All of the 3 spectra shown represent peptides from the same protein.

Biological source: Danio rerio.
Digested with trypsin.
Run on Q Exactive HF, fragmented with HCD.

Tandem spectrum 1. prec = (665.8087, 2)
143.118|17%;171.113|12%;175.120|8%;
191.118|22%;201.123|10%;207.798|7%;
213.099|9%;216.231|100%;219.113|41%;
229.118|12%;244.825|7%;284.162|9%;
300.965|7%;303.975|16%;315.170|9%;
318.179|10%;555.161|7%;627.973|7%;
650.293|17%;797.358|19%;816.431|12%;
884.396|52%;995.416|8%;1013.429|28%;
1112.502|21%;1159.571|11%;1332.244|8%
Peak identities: y1 +R = 175.120, y5 = 650.293, y6 +F = 797.358, y7 +S = 884.396, y8 +E = 1013.429, y9 +V = 1112.502, b2 +FA = 219.113, b3 +V = 318.179, y8-H2O = 995.416, a2 = 191.118, int AV-CO = 143.118, int AV = 171.113, int VE-CO = 201.123, int VE = 229.118
Assignment: FAVESFSDC[Carbamidomethyl]LR
ID confidence: firm
Runners-up: none found

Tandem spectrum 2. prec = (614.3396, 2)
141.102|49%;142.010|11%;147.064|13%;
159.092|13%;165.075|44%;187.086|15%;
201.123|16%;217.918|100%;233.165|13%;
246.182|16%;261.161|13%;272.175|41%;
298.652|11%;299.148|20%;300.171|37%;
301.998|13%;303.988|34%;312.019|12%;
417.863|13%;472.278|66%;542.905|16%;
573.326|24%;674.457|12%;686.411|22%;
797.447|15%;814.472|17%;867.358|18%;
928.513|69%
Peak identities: y2 +VK = 246.182, y4 +PE = 472.278, y5 +T = 573.326, y6 +L = 686.411, y7 +Q = 814.472, y8 +N = 928.513, b2 +LW = 300.171, y7-NH3 = 797.447, a2 = 272.175, imm. W = 159.092
Assignment: LWNQLTPEVK
ID confidence: firm
Runners-up: none found

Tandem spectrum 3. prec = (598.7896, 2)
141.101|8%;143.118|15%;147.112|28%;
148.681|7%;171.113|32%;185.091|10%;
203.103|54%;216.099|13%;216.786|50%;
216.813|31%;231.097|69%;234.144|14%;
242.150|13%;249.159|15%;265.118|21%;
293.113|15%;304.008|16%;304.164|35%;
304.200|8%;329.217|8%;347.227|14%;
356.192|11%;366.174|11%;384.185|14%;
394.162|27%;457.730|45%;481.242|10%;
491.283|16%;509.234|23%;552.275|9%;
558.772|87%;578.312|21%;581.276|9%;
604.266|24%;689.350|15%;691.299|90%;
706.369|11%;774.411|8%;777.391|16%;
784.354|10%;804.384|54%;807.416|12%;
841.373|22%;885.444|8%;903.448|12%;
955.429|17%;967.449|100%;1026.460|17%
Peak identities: y1 +K = 147.112, y2 +S = 234.144, y3 +I = 347.227, y7 = 784.354, y8 +G = 841.373, y9 +N = 955.429, y10 +A = 1026.460, b2 +VA = 171.113, b3 +A = 242.150, b4 +N = 356.192, y3-H2O = 329.217, a2 = 143.118
Assignment: VAANGGGYC[Carbamidomethyl]ISK
ID confidence: firm
Runners-up: none found
Likely interfering peptide: TEYLSNADER (2+), giving b2 = 231.097, b3 = 394.162, y5 = 604.266, y6 = 691.299, y7 = 804.384, y8 = 967.449

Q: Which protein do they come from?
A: Retinol dehydrogenase 5 (11-cis/9-cis) (rdh5, F1RCW4).

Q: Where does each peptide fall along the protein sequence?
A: VAANGGGYCISK (179-190), FAVESFSDCLR (191-201), LWNQLTPEVK (236-245).

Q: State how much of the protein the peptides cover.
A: Of the 328 residues in the protein, the peptides cover 33, or 10%.